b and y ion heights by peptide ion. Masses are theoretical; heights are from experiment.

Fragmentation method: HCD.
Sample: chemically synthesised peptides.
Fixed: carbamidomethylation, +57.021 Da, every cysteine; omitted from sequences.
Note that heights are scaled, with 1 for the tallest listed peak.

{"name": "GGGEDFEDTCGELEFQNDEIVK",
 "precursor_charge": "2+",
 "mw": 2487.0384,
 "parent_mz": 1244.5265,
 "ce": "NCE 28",
 "masses": [147.11, 246.18, 301.11, 359.27, 416.14, 488.31, 563.21, 603.33, 692.25, 717.38, 807.28, 845.44, 908.33, 992.50, 1121.55, 1234.63, 1254.42, 1363.67, 1367.51, 1420.70, 1496.55, 1580.73, 1681.77],
 "heights": [0.31, 0.46, 0.20, 0.31, 0.30, 0.22, 0.33, 0.23, 0.34, 0.51, 0.30, 0.38, 0.18, 1.00, 0.55, 0.42, 0.14, 0.16, 0.13, 0.49, 0.09, 0.31, 0.16],
 "ion": ["y1+", "y2+", "b4+", "y3+", "b5+", "y4+", "b6+", "y5+", "b7+", "y6+", "b8+", "y7+", "b9+", "y8+", "y9+", "y10+", "b12+", "y11+", "b13+", "y12+", "b14+", "y13+", "y14+"]}

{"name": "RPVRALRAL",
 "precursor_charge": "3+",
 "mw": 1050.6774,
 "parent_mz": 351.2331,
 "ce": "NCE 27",
 "masses": [132.10, 203.14, 254.16, 255.17, 272.18, 290.69, 347.23, 350.23, 353.23, 359.24, 399.77, 425.28, 448.30, 472.32, 543.36, 693.45, 895.58],
 "heights": [0.09, 0.05, 0.15, 0.14, 0.02, 0.03, 0.11, 0.02, 0.15, 0.11, 0.04, 0.03, 1.00, 0.16, 0.28, 0.01, 0.01],
 "ion": ["y1+", "y2+", "b2+", "b4++", "y5++", "b5++", "b6++", "y6++", "b3+", "y3+", "y7++", "b7++", "y8++", "y4+", "y5+", "b6+", "y8+"]}

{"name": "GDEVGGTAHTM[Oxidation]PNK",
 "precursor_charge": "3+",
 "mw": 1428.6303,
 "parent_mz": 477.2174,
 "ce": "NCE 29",
 "masses": [147.11, 173.06, 302.10, 358.21, 372.18, 401.17, 407.70, 458.22, 486.73, 505.24, 515.24, 564.78, 606.29, 629.30, 743.35, 814.39, 1029.48],
 "heights": [0.02, 0.22, 0.24, 0.06, 0.02, 0.03, 0.04, 0.03, 0.09, 0.02, 1.00, 0.36, 0.04, 0.11, 0.04, 0.01, 0.01],
 "ion": ["y1+", "b2+", "b3+", "y3+", "y6++", "b4+", "y7++", "y8++", "y9++", "y4+", "y10++", "y11++", "y5+", "y12++", "y6+", "y7+", "y10+"]}

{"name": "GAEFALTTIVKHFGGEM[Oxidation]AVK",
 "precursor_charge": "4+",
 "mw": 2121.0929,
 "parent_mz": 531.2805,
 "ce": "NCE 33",
 "masses": [129.07, 147.11, 246.18, 258.11, 317.22, 405.18, 427.71, 444.58, 472.59, 476.21, 478.26, 491.60, 496.24, 511.94, 549.64, 560.28, 573.32, 593.30, 609.82, 622.34, 650.32, 666.36, 707.34, 716.88, 736.90, 767.41, 823.95, 854.41, 859.47, 991.47, 1119.56, 1218.63],
 "heights": [0.95, 0.28, 0.13, 0.27, 0.07, 0.04, 0.06, 0.05, 0.01, 0.06, 0.07, 0.04, 0.33, 0.20, 0.13, 0.23, 0.12, 0.05, 0.41, 0.08, 0.07, 0.38, 0.41, 0.67, 0.12, 1.00, 0.41, 0.35, 0.32, 0.46, 0.14, 0.06],
 "ion": ["b2+", "y1+", "y2+", "b3+", "y3+", "b4+", "y8++", "y12+++", "b13+++", "b5+", "y13+++", "b14+++", "y9++", "y14+++", "y15+++", "y10++", "y16+++", "y5+", "y11++", "y17+++", "y6+", "y12++", "y7+", "y13++", "b14++", "y14++", "y15++", "y8+", "y16++", "y9+", "y10+", "y11+"]}

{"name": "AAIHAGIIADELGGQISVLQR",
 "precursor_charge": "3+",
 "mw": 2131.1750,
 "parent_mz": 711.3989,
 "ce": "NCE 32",
 "masses": [175.12, 303.18, 393.22, 416.26, 464.26, 467.26, 479.28, 515.33, 521.28, 531.78, 588.32, 602.36, 634.37, 715.45, 747.45, 765.92, 818.49, 843.50, 900.53, 933.52, 957.55, 1062.56, 1070.63, 1175.64, 1232.66, 1289.68, 1417.74],
 "heights": [0.22, 0.14, 0.06, 0.23, 0.09, 0.09, 0.04, 0.21, 0.14, 0.11, 0.04, 1.00, 0.36, 0.59, 0.32, 0.05, 0.14, 0.06, 0.28, 0.32, 0.87, 0.64, 0.09, 0.09, 0.05, 0.08, 0.05],
 "ion": ["y1+", "y2+", "b4+", "y3+", "b5+", "b10++", "y9++", "y4+", "b6+", "b11++", "b12++", "y5+", "b7+", "y6+", "b8+", "b16++", "b9+", "y7+", "y8+", "b10+", "y9+", "b11+", "y10+", "b12+", "b13+", "b14+", "b15+"]}

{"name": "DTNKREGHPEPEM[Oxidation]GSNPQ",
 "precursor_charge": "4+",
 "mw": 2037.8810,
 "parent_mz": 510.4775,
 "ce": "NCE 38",
 "masses": [147.08, 217.08, 244.13, 313.49, 358.17, 388.85, 421.20, 464.22, 469.73, 513.23, 518.25, 532.24, 582.77, 615.32, 631.30, 695.82, 744.36, 769.34, 797.85, 801.38, 841.37, 938.44, 1164.54],
 "heights": [0.37, 0.03, 1.00, 0.01, 0.02, 0.06, 0.12, 0.12, 0.72, 0.09, 0.10, 0.02, 0.67, 0.02, 0.06, 0.55, 0.02, 0.07, 0.08, 0.04, 0.02, 0.28, 0.10],
 "ion": ["y1+", "b2+", "y2+", "b8+++", "y3+", "b10+++", "b11+++", "b12+++", "b8++", "b13+++", "b9++", "b14+++", "b10++", "b5+", "b11++", "b12++", "b6+", "b13++", "b14++", "b7+", "b15++", "b8+", "b10+"]}

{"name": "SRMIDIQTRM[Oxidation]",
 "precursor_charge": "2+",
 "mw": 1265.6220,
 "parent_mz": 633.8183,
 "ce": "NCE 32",
 "masses": [166.05, 244.14, 322.15, 375.18, 423.20, 488.26, 551.30, 603.29, 664.34, 716.38, 779.37, 844.43, 892.46, 945.48, 1023.50],
 "heights": [0.43, 0.13, 0.03, 0.04, 0.03, 0.08, 0.23, 1.00, 0.29, 0.16, 0.11, 0.19, 0.06, 0.06, 0.08],
 "ion": ["y1+", "b2+", "y2+", "b3+", "y3+", "b4+", "b9++", "b5+", "y5+", "b6+", "y6+", "b7+", "y7+", "b8+", "y8+"]}